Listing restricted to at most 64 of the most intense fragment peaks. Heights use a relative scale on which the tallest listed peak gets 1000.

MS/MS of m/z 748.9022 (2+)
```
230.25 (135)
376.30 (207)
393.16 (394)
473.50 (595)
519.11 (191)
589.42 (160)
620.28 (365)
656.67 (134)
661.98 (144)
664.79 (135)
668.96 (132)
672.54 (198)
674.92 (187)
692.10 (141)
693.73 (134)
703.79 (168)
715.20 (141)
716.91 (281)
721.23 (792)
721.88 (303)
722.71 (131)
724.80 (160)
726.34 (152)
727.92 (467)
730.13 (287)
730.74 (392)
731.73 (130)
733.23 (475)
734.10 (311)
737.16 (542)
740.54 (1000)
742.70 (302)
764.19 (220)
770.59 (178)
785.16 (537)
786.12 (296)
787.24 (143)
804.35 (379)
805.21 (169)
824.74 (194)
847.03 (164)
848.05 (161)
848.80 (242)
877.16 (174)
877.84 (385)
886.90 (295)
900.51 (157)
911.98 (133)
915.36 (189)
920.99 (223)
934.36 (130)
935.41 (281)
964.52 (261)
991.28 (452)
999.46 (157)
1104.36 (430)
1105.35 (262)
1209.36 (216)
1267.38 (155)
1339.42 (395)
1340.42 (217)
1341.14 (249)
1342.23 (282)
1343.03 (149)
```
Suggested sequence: [+229.1629]-YLNLAMC[+57.0215]NLR - 99%
Calculated monoisotopic mass: 1495.7842 Da | Matched intensity: 23% | Observed mass: 1495.790 Da
Labelled peaks: 733.23 = b4, 991.28 = y8, 1104.36 = y9, 393.16 = b1, 804.35 = b5, 620.28 = b3, 935.41 = b6, 1105.35 = y9 M+1, 764.19 = y6, 1209.36 = b8, 877.16 = y7, 805.21 = b5 M+1, 715.20 = b4-H2O

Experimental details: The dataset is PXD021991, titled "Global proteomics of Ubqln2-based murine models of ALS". The study's record names Homo sapiens and Mus musculus. Sample conditions: material: hippocampus; tmt channels: Ubqln2 knockout and wild type littermates mixed; method: TMT10-plex SPS-MS3, Orbitrap Fusion; fraction: 7. Proteolytic enzyme: trypsin. The spectra were recorded with CID fragmentation. The fragment scans are low resolution (about ±0.5 m/z).